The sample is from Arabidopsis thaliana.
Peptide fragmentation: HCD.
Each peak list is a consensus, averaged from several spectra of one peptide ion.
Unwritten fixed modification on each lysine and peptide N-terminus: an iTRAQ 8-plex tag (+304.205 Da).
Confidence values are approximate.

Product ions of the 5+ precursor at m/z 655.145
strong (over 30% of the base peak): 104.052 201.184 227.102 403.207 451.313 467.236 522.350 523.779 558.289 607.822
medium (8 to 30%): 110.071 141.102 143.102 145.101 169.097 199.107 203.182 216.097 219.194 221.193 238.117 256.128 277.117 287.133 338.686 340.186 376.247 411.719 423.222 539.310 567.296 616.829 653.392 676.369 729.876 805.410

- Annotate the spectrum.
  451.313 y1 +K; 522.350 y2 +A; 653.392 y3 +M; 376.247 b1 +A; 539.310 b2 +Y; 676.369 b3 +H; 338.686 b3^2+; 805.410 b4 +E; 403.207 b4^2+; 467.236 b5^2+ +Q; 523.779 b6^2+ +L; 567.296 b7^2+ +S; 616.829 b8^2+ +V; 729.876 b10^2+ +PE; 558.289 b7-H2O^2+; 607.822 b8-H2O^2+; 141.102 internal PA-CO; 169.097 internal PA; 199.107 internal PE-CO; 216.097 internal TN; 227.102 internal PE; 238.117 internal PAS-H2O; 256.128 internal PAS; 277.117 internal FE; 287.133 internal TNA; 340.186 internal PEI; 104.052 Imm-M; 110.071 Imm-H

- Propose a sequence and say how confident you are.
  AYHEQLSVPEITNAVFEPASMMAK
Chance of being right: 0.99

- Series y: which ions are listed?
  y1, y2 and y3.

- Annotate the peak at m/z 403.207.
  The ion observed at m/z 403.207 is b4^2+. It represents the first 4 residues (AYHE), charge 2+.

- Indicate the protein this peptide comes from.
  Tubulin alpha-5 chain (TUBA5, B9DHQ0), residues 281 to 304; the same sequence is also encoded elsewhere (other genes: 1).